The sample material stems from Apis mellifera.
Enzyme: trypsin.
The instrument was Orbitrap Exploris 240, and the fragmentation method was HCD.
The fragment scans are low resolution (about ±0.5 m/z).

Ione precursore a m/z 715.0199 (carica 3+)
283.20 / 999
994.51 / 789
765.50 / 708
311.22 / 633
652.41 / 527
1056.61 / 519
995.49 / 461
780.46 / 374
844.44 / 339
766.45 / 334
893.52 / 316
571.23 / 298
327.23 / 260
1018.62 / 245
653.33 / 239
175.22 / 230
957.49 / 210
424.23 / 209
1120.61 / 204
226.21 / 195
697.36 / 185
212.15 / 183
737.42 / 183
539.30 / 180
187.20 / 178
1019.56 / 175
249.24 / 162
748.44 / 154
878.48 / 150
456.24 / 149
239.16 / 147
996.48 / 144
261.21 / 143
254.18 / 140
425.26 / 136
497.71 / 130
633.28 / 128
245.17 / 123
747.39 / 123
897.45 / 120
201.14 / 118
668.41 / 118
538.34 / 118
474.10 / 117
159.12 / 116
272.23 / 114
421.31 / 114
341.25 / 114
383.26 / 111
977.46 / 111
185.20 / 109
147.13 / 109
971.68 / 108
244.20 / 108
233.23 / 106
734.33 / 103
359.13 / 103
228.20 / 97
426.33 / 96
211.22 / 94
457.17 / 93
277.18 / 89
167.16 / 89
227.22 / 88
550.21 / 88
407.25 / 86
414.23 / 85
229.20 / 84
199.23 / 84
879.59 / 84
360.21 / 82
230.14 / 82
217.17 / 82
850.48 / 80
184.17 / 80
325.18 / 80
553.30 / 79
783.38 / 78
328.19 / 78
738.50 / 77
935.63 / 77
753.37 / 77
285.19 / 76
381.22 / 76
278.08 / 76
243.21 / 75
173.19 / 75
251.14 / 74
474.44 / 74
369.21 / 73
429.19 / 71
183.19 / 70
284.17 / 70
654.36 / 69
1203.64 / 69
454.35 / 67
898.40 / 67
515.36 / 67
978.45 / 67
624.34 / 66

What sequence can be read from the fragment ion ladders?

Precursor m/z = 715.0199, charge = 3+, neutral mass = 2142.038 Da.

y series, C-terminal end first, starting from the mass of water plus a proton (19.018):
y1 147.13: +128.11 = K/Q
y2 261.21: +114.08 = N
y3 424.23: +163.02 = Y
y4 539.30: +115.07 = D
y5 668.41: +129.11 = E
y6 783.38: +114.97 = D
y7 897.45: +114.07 = N
y8 994.51: +97.06 = P
MH+ exceeds the last y ion by 1148.54, corresponding to a gap, not read here

b series | from N-terminus | start H+ (1.007):
b2 239.16: +238.15 = a gap that may be H + T (this step gives no order)
b4 538.34: +299.18 = a gap that may be L/I + W (this step gives no order)
b5 652.41: +114.07 = N
b6 765.50: +113.09 = L/I
b7 878.48: +112.98 = L/I
b8 935.63: +57.15 = G

Given the precursor mass, the b ion at 935.63 and the y ion at 994.51 break bonds that are 213.91 apart: a gap that may be D + V, or L/I + T (this step gives no order)

Putting the steps together: [gap 238.15][gap 299.18]NLLG[gap 213.91]PNDEDYN(K/Q). This is not a full sequence. L = Leu or Ile.

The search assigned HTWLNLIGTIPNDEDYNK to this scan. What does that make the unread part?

238.15 = HT (calculated 238.107)
299.18 = WL (calculated 299.163)
213.91 = TI (calculated 214.132)
Whole peptide: calculated 2142.038 Da, measured 2142.038.

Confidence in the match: confident, 99%
Marked peaks:
  994.51 y8
  765.50 b6
  652.41 b5
  995.49 y8 13C
  766.45 b6 13C
  1018.62 b9-H2O
  653.33 b5 13C
  424.23 y3
  539.30 y4
  1019.56 b9-H2O 13C
  748.44 b6-NH3
  878.48 b7
  239.16 b2
  261.21 y2
  633.28 y11++
  897.45 y7
  668.41 y5
  538.34 b4
  159.12 Imm-W
  977.46 y8-NH3
  147.13 y1
  244.20 y2-NH3
  211.22 a2
  407.25 b3-H2O or y3-NH3
  879.59 b7 13C
  783.38 y6
  935.63 b8
  243.21 y2-H2O
  898.40 y7 13C
  978.45 y8-NH3 13C